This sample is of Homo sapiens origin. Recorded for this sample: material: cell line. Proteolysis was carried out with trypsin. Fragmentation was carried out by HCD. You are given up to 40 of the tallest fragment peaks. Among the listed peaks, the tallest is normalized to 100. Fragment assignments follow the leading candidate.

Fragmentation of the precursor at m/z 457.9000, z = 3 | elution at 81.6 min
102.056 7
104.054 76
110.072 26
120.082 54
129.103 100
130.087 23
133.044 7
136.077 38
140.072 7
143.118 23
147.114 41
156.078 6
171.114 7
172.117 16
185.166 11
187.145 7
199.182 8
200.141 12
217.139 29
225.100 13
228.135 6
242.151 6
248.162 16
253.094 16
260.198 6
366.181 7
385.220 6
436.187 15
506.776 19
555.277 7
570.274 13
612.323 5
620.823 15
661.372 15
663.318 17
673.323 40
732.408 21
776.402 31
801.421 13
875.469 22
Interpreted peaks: 147.11 = y1 +K | 436.19 = y3 +C(cam)E | 663.32 = y5 +NI | 776.40 = y6 +L | 875.47 = y7 +V | 506.78 = y8(2+) +H | 620.82 = y10(2+) +LN(deam) | 129.10 = y1-H2O | 130.09 = y1-NH3 | 555.28 = y9-H2O(2+) | 612.32 = y10-NH3(2+) | 217.14 = a2 | 366.18 = internal LN(deam)H | 102.06 = immonium E | 104.05 = immonium M | 110.07 = immonium H | 133.04 = immonium C(cam)
Proposed peptides:
#1 MLN(deam)HVLNIC(cam)EK 99%
Error: +6.9 ppm; Bonds covered: 7 of 10; Protein's organism: Homo sapiens; Precursor neutral mass: 1370.678 Da; Residues whose order the peaks leave open: L2-N3, N7-I8, C9-E10